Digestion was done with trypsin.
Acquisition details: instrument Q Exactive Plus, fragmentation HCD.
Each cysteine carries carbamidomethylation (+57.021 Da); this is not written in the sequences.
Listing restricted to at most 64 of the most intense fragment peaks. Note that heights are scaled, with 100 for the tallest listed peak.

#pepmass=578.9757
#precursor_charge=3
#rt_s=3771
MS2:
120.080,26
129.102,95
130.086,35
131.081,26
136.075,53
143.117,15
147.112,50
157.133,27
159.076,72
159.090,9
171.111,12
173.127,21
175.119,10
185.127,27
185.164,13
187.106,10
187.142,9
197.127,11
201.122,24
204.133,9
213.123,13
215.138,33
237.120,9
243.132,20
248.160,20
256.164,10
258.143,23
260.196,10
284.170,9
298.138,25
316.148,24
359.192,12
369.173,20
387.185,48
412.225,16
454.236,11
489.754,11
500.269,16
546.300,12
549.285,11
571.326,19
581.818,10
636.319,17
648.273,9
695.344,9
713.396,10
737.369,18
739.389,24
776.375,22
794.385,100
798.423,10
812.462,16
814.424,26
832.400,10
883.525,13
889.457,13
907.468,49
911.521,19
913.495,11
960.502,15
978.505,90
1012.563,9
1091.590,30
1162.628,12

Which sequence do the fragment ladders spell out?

At charge 3+, a precursor m/z of 578.9757 gives a neutral mass of 1733.905 Da.

y fragments, read from the C-terminus, starting with one water and one proton (19.018):
y1 147.112: +128.094 = K
y2 284.170: +137.058 = H
y? 412.225: +128.055 = possibly Q, or A + G (order not shown)
y? 549.285: +137.060 = H
y? 636.319: +87.034 = S
y? 737.369: +101.050 = T
y? 794.385: +57.016 = G
y? 907.468: +113.083 = L/I
y? 978.505: +71.037 = A
y? 1091.590: +113.085 = L/I
y? 1162.628: +71.038 = A
Delta (MH+ - last y): 572.28 = unidentified residues

We read the b series from the N-terminus, starting from a proton (1.007):
b2 159.076: +158.069 = possibly A + S, or G + T (order not shown)
b3 258.143: +99.067 = V

b 258.143 plus y 1162.628 differs from the neutral mass plus two protons by 315.15 = unidentified residues

These singly charged ions give only part of the sequence: [gap 158.069]V[gap 315.15]ALALGTSH[gap 128.055]HK. L = Leu or Ile.

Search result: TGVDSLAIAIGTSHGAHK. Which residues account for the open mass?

158.069: TG, 158.069 by calculation
315.15: DSL, 315.143 by calculation
128.055: GA, 128.059 by calculation
The whole peptide comes to 1733.906 Da, against 1733.905 measured.

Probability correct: 99%
Matched peaks:
y1-H2O: 129.102
y1-NH3: 130.086
a2: 131.081
int(IG-CO): 143.117
y1: 147.112
int(LA-CO): 157.133
b2: 159.076
int(IG): 171.111
int(SL-CO): 173.127
int(LA): 185.127
int(SL): 201.122
int(AIA): 256.164
b3: 258.143
y2: 284.170
int(DSL-H2O): 298.138
int(DSL): 316.148
int(IGTS): 359.192
int(DSLA): 387.185
y4: 412.225
y9++: 454.236
y10++: 489.754
y11++: 546.300
y5: 549.285
y12++: 581.818
y6: 636.319
y7: 737.369
y15++: 739.389
y8-H2O: 776.375
y8: 794.385
y9-H2O: 889.457
y9: 907.468
y10-H2O: 960.502
y10: 978.505
y11: 1091.590
y12: 1162.628